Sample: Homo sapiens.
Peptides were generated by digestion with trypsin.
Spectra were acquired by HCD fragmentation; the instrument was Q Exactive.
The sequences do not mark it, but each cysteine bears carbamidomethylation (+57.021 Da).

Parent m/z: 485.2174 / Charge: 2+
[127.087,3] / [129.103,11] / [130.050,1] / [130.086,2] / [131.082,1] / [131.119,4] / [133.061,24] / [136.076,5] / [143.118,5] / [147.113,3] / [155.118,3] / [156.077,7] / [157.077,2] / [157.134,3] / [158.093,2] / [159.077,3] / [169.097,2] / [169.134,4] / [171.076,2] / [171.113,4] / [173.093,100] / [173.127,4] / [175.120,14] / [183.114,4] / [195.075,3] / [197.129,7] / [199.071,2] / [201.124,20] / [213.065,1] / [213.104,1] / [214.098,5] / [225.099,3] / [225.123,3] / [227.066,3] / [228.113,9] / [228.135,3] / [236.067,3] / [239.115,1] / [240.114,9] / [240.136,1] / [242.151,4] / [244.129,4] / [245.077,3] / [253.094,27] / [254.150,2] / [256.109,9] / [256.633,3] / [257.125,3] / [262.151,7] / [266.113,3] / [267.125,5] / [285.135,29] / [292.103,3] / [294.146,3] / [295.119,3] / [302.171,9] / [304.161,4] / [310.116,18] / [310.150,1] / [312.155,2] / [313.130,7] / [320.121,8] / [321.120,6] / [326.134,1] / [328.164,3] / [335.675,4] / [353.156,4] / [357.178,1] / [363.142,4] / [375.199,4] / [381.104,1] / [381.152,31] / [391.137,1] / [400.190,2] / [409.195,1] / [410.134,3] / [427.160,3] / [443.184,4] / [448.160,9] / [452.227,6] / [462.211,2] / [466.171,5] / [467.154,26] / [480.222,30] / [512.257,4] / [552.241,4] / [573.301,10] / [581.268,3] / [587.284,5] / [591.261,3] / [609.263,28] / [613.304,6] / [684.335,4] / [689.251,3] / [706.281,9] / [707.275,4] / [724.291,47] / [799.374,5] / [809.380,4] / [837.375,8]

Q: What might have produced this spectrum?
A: DHGAVEDLGG (almost certain, 99%)

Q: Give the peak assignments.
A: y(2)+ 133.061, a(2)+ 225.099, y(3)-H2O+ 228.135, b(2)+ 253.094, b(3)-H2O+ 292.103, b(3)+ 310.116, a(4)+ 353.156, internal-GAVE 357.178, b(4)-H2O+ 363.142, b(4)+ 381.152, a(5)+ 452.227, b(5)-H2O+ 462.211, b(5)+ 480.222, a(6)+ 581.268, b(6)+ 609.263, b(7)-H2O+ 706.281, b(7)+ 724.291, a(8)+ 809.380, b(8)+ 837.375

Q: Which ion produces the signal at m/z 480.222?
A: m/z 480.222 is labelled b(5)+, which refers to the first 5 residues (DHGAV), charge 1+.

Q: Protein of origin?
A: Phakinin (BFSP2, Q13515), residues 104 to 113.